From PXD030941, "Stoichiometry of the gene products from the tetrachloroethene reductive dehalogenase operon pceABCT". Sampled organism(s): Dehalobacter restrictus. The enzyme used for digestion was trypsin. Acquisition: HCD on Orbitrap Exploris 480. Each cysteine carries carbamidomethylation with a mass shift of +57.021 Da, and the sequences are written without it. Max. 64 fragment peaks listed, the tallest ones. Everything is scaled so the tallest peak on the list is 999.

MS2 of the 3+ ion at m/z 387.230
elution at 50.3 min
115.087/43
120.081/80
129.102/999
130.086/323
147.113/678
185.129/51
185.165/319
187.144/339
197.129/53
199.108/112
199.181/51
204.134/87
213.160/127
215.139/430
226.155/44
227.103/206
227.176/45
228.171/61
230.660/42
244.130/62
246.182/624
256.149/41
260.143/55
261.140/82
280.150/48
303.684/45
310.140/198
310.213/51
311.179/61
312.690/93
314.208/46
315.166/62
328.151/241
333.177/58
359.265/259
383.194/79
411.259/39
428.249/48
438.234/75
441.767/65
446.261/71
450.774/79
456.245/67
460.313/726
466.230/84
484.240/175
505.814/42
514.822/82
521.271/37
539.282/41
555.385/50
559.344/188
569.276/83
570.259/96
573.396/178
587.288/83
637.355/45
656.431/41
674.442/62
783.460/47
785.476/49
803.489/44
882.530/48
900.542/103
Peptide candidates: {"MKPETLTLVK": 0.99}
Mods: none; Elemental formula: C52H94N12O15S; Calculated monoisotopic mass: 1158.6682 Da; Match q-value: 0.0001; Protein: Cyclic pyranopterin monophosphate synthase (moaC, A0A857DKI8); Order taken from the database: none
Labelled peaks:
115.087/43 <?>
120.081/80 <?>
129.102/999 <y1-18>
130.086/323 <y1-17>
147.113/678 <y1>
185.129/51 <?>
185.165/319 <int. LV-28>
187.144/339 <int. TL-28>
197.129/53 <int. TL-18>
199.108/112 <int. PE-28>
199.181/51 <?>
204.134/87 <?>
213.160/127 <int. LV>
215.139/430 <int. TL>
226.155/44 <int. KP>
227.103/206 <int. PE>
227.176/45 <?>
228.171/61 <y2-18>
230.660/42 <y4(2+)>
244.130/62 <?>
246.182/624 <y2>
256.149/41 <?>
260.143/55 <b2>
261.140/82 <?>
280.150/48 <?>
303.684/45 <?>
310.140/198 <int. PET-18>
310.213/51 <?>
311.179/61 <?>
312.690/93 <?>
314.208/46 <int. TLV>
315.166/62 <?>
328.151/241 <int. PET>
333.177/58 <?>
359.265/259 <y3>
383.194/79 <?>
411.259/39 <?>
428.249/48 <?>
438.234/75 <?>
441.767/65 <y8-18(2+)>
446.261/71 <?>
450.774/79 <y8(2+)>
456.245/67 <int. KPET>
460.313/726 <y4>
466.230/84 <?>
484.240/175 <?>
505.814/42 <y9-18(2+)>
514.822/82 <y9(2+)>
521.271/37 <?>
539.282/41 <?>
555.385/50 <y5-18>
559.344/188 <?>
569.276/83 <b5-18>
570.259/96 <b5-17>
573.396/178 <y5>
587.288/83 <b5>
637.355/45 <?>
656.431/41 <y6-18>
674.442/62 <y6>
783.460/47 <?>
785.476/49 <y7-18>
803.489/44 <y7>
882.530/48 <y8-18>
900.542/103 <y8>